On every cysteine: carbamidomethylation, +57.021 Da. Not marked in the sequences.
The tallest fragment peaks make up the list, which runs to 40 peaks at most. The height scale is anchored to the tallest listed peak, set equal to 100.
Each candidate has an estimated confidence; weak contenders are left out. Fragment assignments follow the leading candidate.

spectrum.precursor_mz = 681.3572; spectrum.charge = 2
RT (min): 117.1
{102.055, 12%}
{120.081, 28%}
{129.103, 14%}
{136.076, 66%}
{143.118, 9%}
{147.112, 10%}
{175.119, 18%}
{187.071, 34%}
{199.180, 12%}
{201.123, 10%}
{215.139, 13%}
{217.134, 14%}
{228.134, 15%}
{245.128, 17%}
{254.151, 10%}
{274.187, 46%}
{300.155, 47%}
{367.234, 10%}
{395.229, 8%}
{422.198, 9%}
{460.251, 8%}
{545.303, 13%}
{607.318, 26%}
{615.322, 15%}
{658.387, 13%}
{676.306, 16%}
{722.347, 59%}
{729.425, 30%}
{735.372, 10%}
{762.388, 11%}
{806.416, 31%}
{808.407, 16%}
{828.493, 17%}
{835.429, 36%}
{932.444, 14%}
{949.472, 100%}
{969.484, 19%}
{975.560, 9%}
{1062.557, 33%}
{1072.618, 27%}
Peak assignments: 175.119 [y(1)], 274.187 [y(2)], 460.251 [y(4)], 607.318 [y(5)], 722.347 [y(6)], 835.429 [y(7)], 949.472 [y(8)], 1062.557 [y(9)], 187.071 [b(2)], 300.155 [b(3)], 932.444 [y(8)-NH3], 395.229 [b(4)-H2O], 102.055 [a(1)], 228.134 [internal IN], 120.081 [imm. F]
Candidate: EGLINLDFADVR - confident, 99%
Precursor mass error: +0.9 ppm
Intensity explained: 53%
Precursor neutral mass: 1360.700 Da
Order not shown by the fragments: E1-G2, A9-D10

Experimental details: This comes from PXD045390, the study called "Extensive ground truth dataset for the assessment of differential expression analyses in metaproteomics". Digested with trypsin. Acquired on Orbitrap Exploris 480 with HCD.